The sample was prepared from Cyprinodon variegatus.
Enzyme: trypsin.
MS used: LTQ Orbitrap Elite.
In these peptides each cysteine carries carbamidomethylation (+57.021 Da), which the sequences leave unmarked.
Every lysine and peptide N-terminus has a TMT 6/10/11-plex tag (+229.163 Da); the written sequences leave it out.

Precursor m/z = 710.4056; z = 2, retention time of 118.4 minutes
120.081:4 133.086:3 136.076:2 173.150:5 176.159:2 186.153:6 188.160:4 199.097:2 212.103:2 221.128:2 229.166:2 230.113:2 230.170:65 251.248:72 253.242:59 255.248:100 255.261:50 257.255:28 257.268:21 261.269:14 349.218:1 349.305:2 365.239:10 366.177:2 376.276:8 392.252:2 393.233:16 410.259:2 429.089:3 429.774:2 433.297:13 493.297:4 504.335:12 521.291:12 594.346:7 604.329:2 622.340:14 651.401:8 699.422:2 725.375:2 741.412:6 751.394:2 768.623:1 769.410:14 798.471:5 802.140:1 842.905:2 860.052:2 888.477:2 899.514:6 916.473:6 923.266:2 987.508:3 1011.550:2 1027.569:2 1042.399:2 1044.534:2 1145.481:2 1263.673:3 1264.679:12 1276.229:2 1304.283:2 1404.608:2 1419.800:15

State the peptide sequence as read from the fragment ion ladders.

Precursor m/z 710.4056 at 2+ works out to 1418.797 Da neutral mass.

y ladder, read from the C-terminal end, beginning with water plus a proton (19.018):
y1 376.276: +357.258 = K(+229.16)
y2 433.297: +57.021 = G
y3 504.335: +71.038 = A
y4 651.401: +147.066 = F
y5 798.471: +147.070 = F
y6 899.514: +101.043 = T
y7 1027.569: +128.055 = Q
Last y -> MH+ (whole peptide): 392.23 = Y with the terminal +229.16

b ladder (N-terminus first), start = proton (1.007):
b1 393.233: +392.226 = Y with the terminal +229.16
b2 521.291: +128.058 = Q
b3 622.340: +101.049 = T
b4 769.410: +147.070 = F
b5 916.473: +147.063 = F
b6 987.508: +71.035 = A
b7 1044.534: +57.026 = G
From the last b ion up to MH+ less water: 357.26 = K(+229.16)

Peptide match YQTFFAGK; calc. mass 1418.796 Da.

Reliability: very strong
Assigned peaks: 120.081: immonium F, 136.076: immonium Y, 230.170: tag ion, 365.239: a1, 376.276: y1, 393.233: b1, 433.297: y2, 493.297: a2, 504.335: y3, 521.291: b2, 594.346: a3, 604.329: b3-H2O, 622.340: b3, 651.401: y4, 741.412: a4, 751.394: b4-H2O, 769.410: b4, 798.471: y5, 888.477: a5, 899.514: y6, 916.473: b5, 987.508: b6, 1027.569: y7, 1044.534: b7, 1419.800: prec